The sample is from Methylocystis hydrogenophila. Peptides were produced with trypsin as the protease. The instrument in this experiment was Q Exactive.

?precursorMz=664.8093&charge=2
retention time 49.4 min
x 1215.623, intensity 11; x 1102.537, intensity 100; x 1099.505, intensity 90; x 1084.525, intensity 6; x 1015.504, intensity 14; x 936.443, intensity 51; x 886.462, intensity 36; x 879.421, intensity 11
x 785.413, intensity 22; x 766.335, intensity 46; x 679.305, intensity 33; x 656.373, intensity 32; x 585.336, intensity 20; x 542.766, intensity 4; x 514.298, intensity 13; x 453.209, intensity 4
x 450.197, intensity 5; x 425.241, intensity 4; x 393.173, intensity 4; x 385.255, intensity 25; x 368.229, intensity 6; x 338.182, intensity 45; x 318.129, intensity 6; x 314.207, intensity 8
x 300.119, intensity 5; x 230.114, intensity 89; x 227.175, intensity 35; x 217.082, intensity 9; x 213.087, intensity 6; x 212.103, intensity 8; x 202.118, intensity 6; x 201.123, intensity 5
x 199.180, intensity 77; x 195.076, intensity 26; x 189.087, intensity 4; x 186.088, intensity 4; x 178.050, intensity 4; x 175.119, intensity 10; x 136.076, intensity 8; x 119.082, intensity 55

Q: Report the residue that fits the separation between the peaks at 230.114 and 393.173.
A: For a gap of 163.059, the match is tyrosine (Y), with residue mass 163.063.

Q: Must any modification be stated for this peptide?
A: Modifications to report: none.

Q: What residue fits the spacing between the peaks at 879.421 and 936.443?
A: The spacing comes out at 57.022. That corresponds to glycine (G), residue mass 57.021.

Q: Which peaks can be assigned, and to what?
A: 175.119 [y1], 338.182 [y2], 453.209 [y3], 679.305 [y5], 766.335 [y6], 879.421 [y7], 936.443 [y8], 1099.505 [y9], 230.114 [b2], 393.173 [b3], 450.197 [b4], 212.103 [b2-H2O], 213.087 [b2-NH3], 202.118 [a2], 201.123 [internal LS], 136.076 [imm(Y)]

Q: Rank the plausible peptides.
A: TQYGLSPEDYR
Assignment confidence: 99%
Alternatives: none
Probable co-eluting peptide: ILSETEAAEPLR/2 at m/z 664.86, with 227.175 [b2], 314.207 [b3], 385.255 [y3], 514.298 [y4], 585.336 [y5], 656.373 [y6], 785.413 [y7], 886.462 [y8], 1015.504 [y9], 1102.537 [y10], 1215.623 [y11]